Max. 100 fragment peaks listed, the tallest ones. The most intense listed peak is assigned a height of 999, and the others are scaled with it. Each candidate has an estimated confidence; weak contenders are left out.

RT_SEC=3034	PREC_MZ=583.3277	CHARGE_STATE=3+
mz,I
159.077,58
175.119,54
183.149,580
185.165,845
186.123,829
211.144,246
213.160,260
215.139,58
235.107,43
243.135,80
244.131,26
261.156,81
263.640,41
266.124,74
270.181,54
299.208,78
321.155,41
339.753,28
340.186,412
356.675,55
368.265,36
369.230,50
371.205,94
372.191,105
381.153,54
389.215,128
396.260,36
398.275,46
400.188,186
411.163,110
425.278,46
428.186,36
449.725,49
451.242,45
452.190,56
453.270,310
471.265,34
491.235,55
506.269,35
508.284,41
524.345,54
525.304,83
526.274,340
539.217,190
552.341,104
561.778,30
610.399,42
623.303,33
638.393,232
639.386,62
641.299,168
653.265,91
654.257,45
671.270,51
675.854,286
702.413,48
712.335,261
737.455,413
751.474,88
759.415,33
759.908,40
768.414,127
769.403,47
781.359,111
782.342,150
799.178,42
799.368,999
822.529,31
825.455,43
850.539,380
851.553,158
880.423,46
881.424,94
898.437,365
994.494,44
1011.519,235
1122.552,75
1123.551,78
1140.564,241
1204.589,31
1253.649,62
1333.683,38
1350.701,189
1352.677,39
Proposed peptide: VLGKPIELVSADHQNK, very strong
PTMs: none
Formula: C77H130N22O24
Share of listed intensity explained: 83%
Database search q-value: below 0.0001
Source protein: ABC-type transporter, periplasmic component (Rmet_3518, Q1LHI6)
Protein positions: 66-81
Order not fixed by the main ion series: V1-L2, N15-K16
Annotated peaks:
  261.156 y2 +NK
  389.215 y3 +Q
  526.274 y4 +H
  263.640 y4^2+
  641.299 y5 +D
  321.155 y5^2+
  712.335 y6 +A
  356.675 y6^2+
  799.368 y7 +S
  400.188 y7^2+
  898.437 y8 +V
  449.725 y8^2+
  1011.519 y9 +L
  506.269 y9^2+
  1140.564 y10 +E
  1253.649 y11 +I
  1350.701 y12 +P
  675.854 y12^2+
  768.414 y14^2+ +GK
  213.160 b2 +VL
  270.181 b3 +G
  398.275 b4 +K
  737.455 b7 +PIE
  369.230 b7^2+
  850.539 b8 +L
  244.131 y2-NH3
  371.205 y3-H2O
  372.191 y3-NH3
  781.359 y7-H2O
  782.342 y7-NH3
  880.423 y8-H2O
  994.494 y9-NH3
  1122.552 y10-H2O
  561.778 y10-H2O^2+
  1333.683 y12-NH3
  759.415 y14-H2O^2+
  185.165 a2
  159.077 int. SA
  183.149 int. PI-CO
  186.123 int. GK
  211.144 int. PI
  215.139 int. IE-CO
  243.135 int. IE
  266.124 int. HQ
  299.208 int. LGK
  340.186 int. PIE
  381.153 int. DHQ
  396.260 int. LGKP
  411.163 int. SADH
  452.190 int. ADHQ
  453.270 int. PIEL
  552.341 int. PIELV
  1123.551 y10-H2O iso1

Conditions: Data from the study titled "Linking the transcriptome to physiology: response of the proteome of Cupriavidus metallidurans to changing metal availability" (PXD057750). Sample origin: Cupriavidus metallidurans CH34. Sample conditions: medium: Tris-buffered mineral salt medium with sodium gluconate. The protein sample was treated with trypsin for digestion. The peptide ions were fragmented by HCD; the mass spectrometer was Orbitrap Exploris 480.